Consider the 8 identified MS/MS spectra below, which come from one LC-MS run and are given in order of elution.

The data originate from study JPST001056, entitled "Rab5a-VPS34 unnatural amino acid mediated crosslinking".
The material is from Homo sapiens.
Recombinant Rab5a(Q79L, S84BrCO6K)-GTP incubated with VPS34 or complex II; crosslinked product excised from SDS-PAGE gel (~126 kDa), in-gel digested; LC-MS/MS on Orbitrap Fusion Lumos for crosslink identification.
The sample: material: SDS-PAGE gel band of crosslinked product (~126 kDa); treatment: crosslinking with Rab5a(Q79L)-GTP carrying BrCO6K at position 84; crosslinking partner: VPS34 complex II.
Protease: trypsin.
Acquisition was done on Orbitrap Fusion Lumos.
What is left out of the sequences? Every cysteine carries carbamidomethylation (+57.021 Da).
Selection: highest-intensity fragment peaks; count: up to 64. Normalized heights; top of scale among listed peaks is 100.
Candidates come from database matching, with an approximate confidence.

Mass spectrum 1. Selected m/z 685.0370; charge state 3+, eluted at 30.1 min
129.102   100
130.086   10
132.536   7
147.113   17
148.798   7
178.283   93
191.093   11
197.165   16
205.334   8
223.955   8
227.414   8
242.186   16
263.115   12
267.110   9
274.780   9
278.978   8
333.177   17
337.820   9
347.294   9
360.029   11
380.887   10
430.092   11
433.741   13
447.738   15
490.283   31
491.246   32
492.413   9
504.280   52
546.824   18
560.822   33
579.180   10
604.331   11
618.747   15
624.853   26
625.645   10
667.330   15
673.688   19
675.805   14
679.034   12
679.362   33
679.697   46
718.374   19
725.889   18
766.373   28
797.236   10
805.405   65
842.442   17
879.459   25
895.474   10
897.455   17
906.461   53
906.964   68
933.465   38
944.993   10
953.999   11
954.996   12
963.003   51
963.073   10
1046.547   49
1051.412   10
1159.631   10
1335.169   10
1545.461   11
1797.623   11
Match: KLEEKEHLLQSNIGTGEK - 0.99
Elemental formula: C88H149N25O31
Monoisotopic mass: 2052.0851 Da
Cleavages seen: 11 of 17
Peaks accounted for: y1+ +K = 147.113, y3+ +GE = 333.177, y5+ +GT = 491.246, y6+ +I = 604.331, y7+ +N = 718.374, y8+ +S = 805.405, y9+ +Q = 933.465, y10+ +L = 1046.547, y11+ +L = 1159.631, y16++ = 906.461, y17++ +L = 963.003, b2+ +KL = 242.186, b7++ = 447.738, b8++ +L = 504.280, b9++ +L = 560.822, b10++ +Q = 624.853, b17++ = 953.999, y1-H2O+ = 129.102, y1-NH3+ = 130.086, y16-H2O++ = 897.455, b17-H2O++ = 944.993, precursor-H2O+++ = 679.034, precursor-NH3+++ = 679.362, int EH = 267.110, precursor-NH3+++ isotope = 679.697, y16++ isotope = 906.964

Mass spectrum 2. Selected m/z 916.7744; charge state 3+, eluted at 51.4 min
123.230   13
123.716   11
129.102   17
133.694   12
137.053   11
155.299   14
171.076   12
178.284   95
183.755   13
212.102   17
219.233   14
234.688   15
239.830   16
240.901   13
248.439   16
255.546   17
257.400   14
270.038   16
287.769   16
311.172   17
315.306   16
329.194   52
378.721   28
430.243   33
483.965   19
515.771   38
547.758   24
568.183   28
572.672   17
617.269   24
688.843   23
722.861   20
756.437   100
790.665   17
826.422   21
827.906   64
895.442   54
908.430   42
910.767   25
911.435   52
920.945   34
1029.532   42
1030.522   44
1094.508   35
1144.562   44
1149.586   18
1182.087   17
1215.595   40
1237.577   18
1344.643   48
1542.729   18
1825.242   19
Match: (pyro)-QGM(ox)HDLKVWPNVEADGSEPTKTPGR - 0.90
Elemental formula: C118H182N34O40S
Monoisotopic mass: 2747.2973 Da
Cleavages seen: 10 of 24
Peaks accounted for: y3+ +PGR = 329.194, y4+ +T = 430.243, y7+ +PTK = 756.437, y7++ = 378.721, y10+ +GSE = 1029.532, y11+ +D = 1144.562, y12+ +A = 1215.595, y13+ +E = 1344.643, y16++ +PNV = 827.906, y17++ +W = 920.945, b5+ = 568.183, b8+ +LKV = 908.430, b9+ +W = 1094.508, b9++ = 547.758, b6-CH4SO+ = 617.269, precursor-CH4SO+++ = 895.442, precursor-H2O+++ = 910.767, int PN = 212.102, int PNV = 311.172

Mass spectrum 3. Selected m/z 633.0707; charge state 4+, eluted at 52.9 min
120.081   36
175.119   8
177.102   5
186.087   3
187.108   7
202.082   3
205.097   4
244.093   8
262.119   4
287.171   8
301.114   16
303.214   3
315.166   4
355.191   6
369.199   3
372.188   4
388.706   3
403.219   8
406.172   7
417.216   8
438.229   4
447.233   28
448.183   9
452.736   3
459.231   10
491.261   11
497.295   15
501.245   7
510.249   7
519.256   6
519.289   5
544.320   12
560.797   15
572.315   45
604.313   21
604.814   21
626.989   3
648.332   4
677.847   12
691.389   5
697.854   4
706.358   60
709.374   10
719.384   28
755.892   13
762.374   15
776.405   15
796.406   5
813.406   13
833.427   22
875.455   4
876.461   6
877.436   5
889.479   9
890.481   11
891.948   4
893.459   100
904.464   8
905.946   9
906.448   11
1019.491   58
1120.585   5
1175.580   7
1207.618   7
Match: RQSSIFGGADVGFSGGIPSPDKGHR - 0.99
Elemental formula: C109H169N35O35
Monoisotopic mass: 2528.2520 Da
Cleavages seen: 17 of 24
Peaks accounted for: y1+ +R = 175.119, y3+ +GH = 369.199, y4+ +K = 497.295, y6+ +PD = 709.374, y6++ = 355.191, y7+ +S = 796.406, y8+ +P = 893.459, y8++ = 447.233, y11+ +GGI = 1120.585, y11++ = 560.797, y12+ +S = 1207.618, y12++ = 604.313, y13++ +F = 677.847, y14++ +G = 706.358, y15++ +V = 755.892, y16++ +D = 813.406, y18++ +GA = 877.436, y19++ +G = 905.946, b4+ = 459.231, b5+ +I = 572.315, b6+ +F = 719.384, b7+ +G = 776.405, b7++ = 388.706, b8+ +G = 833.427, b8++ = 417.216, b9+ +A = 904.464, b9++ = 452.736, b10+ +D = 1019.491, b10++ = 510.249, b12+ +VG = 1175.580, y8-H2O+ = 875.455, y8-H2O++ = 438.229, b10-H2O++ = 501.245, a5+ = 544.320, a6+ = 691.389, int FG-CO = 177.102, int GGA = 186.087, int SGG = 202.082, int FG = 205.097, int GAD = 244.093, int FGG = 262.119, int GGAD = 301.114, int SGGI = 315.166, imm(F) = 120.081, y12++ isotope = 604.814, y19++ isotope = 906.448
Likely interfering peptide: LTFREIEMINESEKR/3 at m/z 632.33, with y2+ = 303.214, y4+ = 519.289, y5+ = 648.332, y6+ = 762.374, b7+ = 889.479

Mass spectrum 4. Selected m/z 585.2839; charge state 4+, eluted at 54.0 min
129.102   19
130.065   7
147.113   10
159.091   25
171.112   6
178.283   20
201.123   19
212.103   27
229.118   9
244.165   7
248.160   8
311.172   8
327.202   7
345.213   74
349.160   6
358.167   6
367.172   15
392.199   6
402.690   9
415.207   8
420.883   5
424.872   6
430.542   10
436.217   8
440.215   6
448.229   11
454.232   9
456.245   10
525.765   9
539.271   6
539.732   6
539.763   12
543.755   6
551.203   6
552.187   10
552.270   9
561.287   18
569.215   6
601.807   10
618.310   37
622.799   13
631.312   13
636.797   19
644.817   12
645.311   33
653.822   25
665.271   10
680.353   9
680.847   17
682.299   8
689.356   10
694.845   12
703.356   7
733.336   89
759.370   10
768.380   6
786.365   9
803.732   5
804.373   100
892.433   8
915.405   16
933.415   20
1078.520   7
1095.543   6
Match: QGMHDLKVWPNVEADGSEPTK - 0.99
Elemental formula: C101H156N28O34S
Monoisotopic mass: 2337.1059 Da
Cleavages seen: 12 of 20
Peaks accounted for: y1+ +K = 147.113, y2+ +T = 248.160, y3+ +P = 345.213, y5+ +SE = 561.287, y6+ +G = 618.310, y7+ +D = 733.336, y7++ = 367.172, y8+ +A = 804.373, y8++ = 402.690, y9+ +E = 933.415, b5+ = 569.215, b6+ +L = 682.299, b9+ +KVW = 1095.543, b11++ +PN = 653.822, b11+++ = 436.217, b12++ +V = 703.356, y1-H2O+ = 129.102, y3-H2O+ = 327.202, y4-H2O+ = 456.245, y4-NH3++ = 229.118, y7-H2O++ = 358.167, y8-H2O+ = 786.365, y9-H2O+ = 915.405, b5-H2O+ = 551.203, b5-NH3+ = 552.187, b6-NH3+ = 665.271, b8-NH3+ = 892.433, b9-NH3+ = 1078.520, b9-H2O++ = 539.271, b9-NH3++ = 539.763, b11-H2O++ = 644.817, b11-NH3++ = 645.311, b12-NH3++ = 694.845, b13-NH3++ = 759.370, int PN = 212.103, int PNV = 311.172, int PNVE = 440.215, imm(W) = 159.091

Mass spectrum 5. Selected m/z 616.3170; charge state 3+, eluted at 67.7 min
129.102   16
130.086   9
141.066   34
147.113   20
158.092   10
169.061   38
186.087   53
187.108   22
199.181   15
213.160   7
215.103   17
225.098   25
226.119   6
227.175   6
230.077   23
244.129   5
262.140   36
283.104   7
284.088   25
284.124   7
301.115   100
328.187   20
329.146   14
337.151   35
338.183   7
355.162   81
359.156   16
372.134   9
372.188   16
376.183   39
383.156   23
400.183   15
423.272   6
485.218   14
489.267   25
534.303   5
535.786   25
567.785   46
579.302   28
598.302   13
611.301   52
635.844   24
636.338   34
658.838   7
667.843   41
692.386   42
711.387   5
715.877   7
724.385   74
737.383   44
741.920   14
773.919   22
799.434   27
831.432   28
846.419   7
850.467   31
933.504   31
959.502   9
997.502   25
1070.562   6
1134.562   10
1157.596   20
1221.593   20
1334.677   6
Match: ANDVLLSHM(ox)ITFLNDK - 0.99
Elemental formula: C81H131N21O26S
Monoisotopic mass: 1845.9295 Da
Cleavages seen: 14 of 15
Peaks accounted for: y1+ +K = 147.113, y2+ +D = 262.140, y3+ +N = 376.183, y4+ +L = 489.267, y5+ +F = 636.338, y6+ +T = 737.383, y7+ +I = 850.467, y8+ +M(ox) = 997.502, y9+ +H = 1134.562, y9++ = 567.785, y10+ +S = 1221.593, y10++ = 611.301, y11+ +L = 1334.677, y11++ = 667.843, y12++ +L = 724.385, y13++ +V = 773.919, y14++ +D = 831.432, b2+ +AN = 186.087, b3+ +D = 301.115, b4+ +V = 400.183, y1-H2O+ = 129.102, y1-NH3+ = 130.086, y2-H2O+ = 244.129, y3-NH3+ = 359.156, y8-CH4SO+ = 933.504, y9-CH4SO+ = 1070.562, y9-CH4SO++ = 535.786, y10-CH4SO+ = 1157.596, y10-CH4SO++ = 579.302, y11-CH4SO++ = 635.844, y11-H2O++ = 658.838, y12-CH4SO++ = 692.386, y12-NH3++ = 715.877, y13-CH4SO++ = 741.920, y14-CH4SO++ = 799.434, b2-NH3+ = 169.061, b3-H2O+ = 283.104, b3-NH3+ = 284.088, b4-NH3+ = 383.156, a2+ = 158.092, a4+ = 372.188, int DV-CO = 187.108, int LL-CO = 199.181, int VL = 213.160, int DV = 215.103, int SH = 225.098, int LL = 227.175, int ND = 230.077, int DVL = 328.187, int NDV = 329.146, int LSH = 338.183, int SHM(ox) = 372.134, int LSHM(ox) = 485.218

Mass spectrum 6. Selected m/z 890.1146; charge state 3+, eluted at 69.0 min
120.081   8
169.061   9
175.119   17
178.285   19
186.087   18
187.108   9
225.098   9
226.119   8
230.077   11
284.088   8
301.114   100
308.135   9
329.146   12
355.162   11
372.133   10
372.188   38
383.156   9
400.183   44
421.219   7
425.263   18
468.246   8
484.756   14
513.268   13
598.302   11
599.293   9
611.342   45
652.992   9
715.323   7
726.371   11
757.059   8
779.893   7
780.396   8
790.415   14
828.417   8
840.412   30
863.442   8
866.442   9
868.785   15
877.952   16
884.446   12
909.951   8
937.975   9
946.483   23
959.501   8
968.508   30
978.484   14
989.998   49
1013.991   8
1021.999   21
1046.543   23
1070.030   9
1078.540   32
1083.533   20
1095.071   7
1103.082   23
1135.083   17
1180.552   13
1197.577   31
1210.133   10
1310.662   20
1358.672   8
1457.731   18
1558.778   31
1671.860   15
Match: ANDVLLSHM(ox)ITFLNDKNDWHLR - 0.99
Elemental formula: C118H182N34O35S
Monoisotopic mass: 2667.3228 Da
Cleavages seen: 20 of 21
Peaks accounted for: y1+ +R = 175.119, y3+ +HL = 425.263, y4+ +W = 611.342, y5+ +D = 726.371, y6+ +N = 840.412, y7+ +K = 968.508, y7++ = 484.756, y8+ +D = 1083.533, y9+ +N = 1197.577, y9++ = 599.293, y10+ +L = 1310.662, y11+ +F = 1457.731, y12+ +T = 1558.778, y12++ = 779.893, y13+ +I = 1671.860, y14++ +M(ox) = 909.951, y15++ +H = 978.484, y16++ +S = 1021.999, y17++ +L = 1078.540, y18++ +L = 1135.083, y20+++ +DV = 828.417, y21+++ +N = 866.442, b2+ +AN = 186.087, b3+ +D = 301.114, b4+ +V = 400.183, b5+ +L = 513.268, b12+ = 1358.672, y9-NH3+ = 1180.552, y14-CH4SO++ = 877.952, y15-CH4SO++ = 946.483, y16-CH4SO++ = 989.998, y17-CH4SO++ = 1046.543, y17-NH3++ = 1070.030, y18-CH4SO++ = 1103.082, b2-NH3+ = 169.061, b3-NH3+ = 284.088, b4-NH3+ = 383.156, a4+ = 372.188, precursor-CH4SO+++ = 868.785, precursor-NH3+++ = 884.446, int SH = 225.098, int ND = 230.077, int NDV = 329.146, int SHM(ox) = 372.133, imm(F) = 120.081, y12++ isotope = 780.396

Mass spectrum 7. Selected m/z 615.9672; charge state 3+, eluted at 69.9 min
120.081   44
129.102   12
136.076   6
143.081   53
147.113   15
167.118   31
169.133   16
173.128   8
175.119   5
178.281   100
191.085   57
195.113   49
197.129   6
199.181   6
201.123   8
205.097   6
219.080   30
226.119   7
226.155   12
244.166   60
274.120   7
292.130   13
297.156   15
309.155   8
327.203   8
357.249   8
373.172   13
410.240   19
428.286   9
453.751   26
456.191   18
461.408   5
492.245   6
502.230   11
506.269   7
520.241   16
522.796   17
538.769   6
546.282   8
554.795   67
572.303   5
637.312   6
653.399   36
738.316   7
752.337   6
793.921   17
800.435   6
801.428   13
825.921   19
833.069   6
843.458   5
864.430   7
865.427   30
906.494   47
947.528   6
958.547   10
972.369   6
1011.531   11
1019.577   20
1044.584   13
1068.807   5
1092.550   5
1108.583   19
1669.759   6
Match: SMFGSLDPPNM(ox)PQALPK - 0.99
Elemental formula: C81H128N20O25S2
Monoisotopic mass: 1844.8801 Da
Cleavages seen: 9 of 16
Peaks accounted for: y1+ +K = 147.113, y2+ +P = 244.166, y3+ +L = 357.249, y4+ +A = 428.286, y6+ +PQ = 653.399, y6++ = 327.203, y7+ +M(ox) = 800.435, y9+ +PN = 1011.531, y9++ = 506.269, y10+ +P = 1108.583, y10++ = 554.795, b2+ +SM = 219.080, b7+ = 738.316, y1-H2O+ = 129.102, y2-H2O+ = 226.155, y9-CH4SO+ = 947.528, y10-CH4SO+ = 1044.584, y10-CH4SO++ = 522.796, y10-NH3++ = 546.282, a2+ = 191.085, int FGS-H2O = 274.120, int FGS = 292.130, int PQA = 297.156, int PPN = 309.155, int GSLD = 373.172, int PQAL = 410.240, int PPNM(ox) = 456.191, imm(F) = 120.081

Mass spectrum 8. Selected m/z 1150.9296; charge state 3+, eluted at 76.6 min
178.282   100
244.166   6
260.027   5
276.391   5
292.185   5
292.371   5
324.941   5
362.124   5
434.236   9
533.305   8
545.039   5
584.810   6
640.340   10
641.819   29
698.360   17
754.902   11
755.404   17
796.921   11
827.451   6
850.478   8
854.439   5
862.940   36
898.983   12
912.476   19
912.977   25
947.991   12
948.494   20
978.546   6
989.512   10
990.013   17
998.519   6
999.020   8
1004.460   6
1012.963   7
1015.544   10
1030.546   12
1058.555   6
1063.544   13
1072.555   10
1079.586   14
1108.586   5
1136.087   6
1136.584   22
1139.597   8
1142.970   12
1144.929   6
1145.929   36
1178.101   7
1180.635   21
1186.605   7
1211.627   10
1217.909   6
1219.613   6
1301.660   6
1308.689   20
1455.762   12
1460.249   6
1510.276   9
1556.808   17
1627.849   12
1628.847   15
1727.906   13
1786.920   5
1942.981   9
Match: RGPESLPVGHHDIITDVATFQTTQGFIVTASR - 0.99
Elemental formula: C152H240N44O48
Monoisotopic mass: 3449.7692 Da
Cleavages seen: 16 of 31
Peaks accounted for: y4+ = 434.236, y5+ +V = 533.305, y8+ +GFI = 850.478, y9+ +Q = 978.546, y10+ +T = 1079.586, y11+ +T = 1180.635, y12+ +Q = 1308.689, y13+ +F = 1455.762, y14+ +T = 1556.808, y15+ +A = 1627.849, y18+ +TDV = 1942.981, b6+ = 640.340, b10+ = 1030.546, b12++ +HD = 641.819, b13++ +I = 698.360, b14++ +I = 754.902, b16++ +TD = 862.940, b17++ +V = 912.476, b18++ +A = 947.991, b19++ +T = 998.519, b21++ +FQ = 1136.087, b22++ +T = 1186.605, b15-NH3++ = 796.921, b19-H2O++ = 989.512, b19-NH3++ = 990.013, b20-NH3++ = 1063.544, b22-NH3++ = 1178.101, precursor-H2O+++ = 1144.929, b14++ isotope = 755.404, b17++ isotope = 912.977, b18++ isotope = 948.494, b19++ isotope = 999.020, y15+ isotope = 1628.847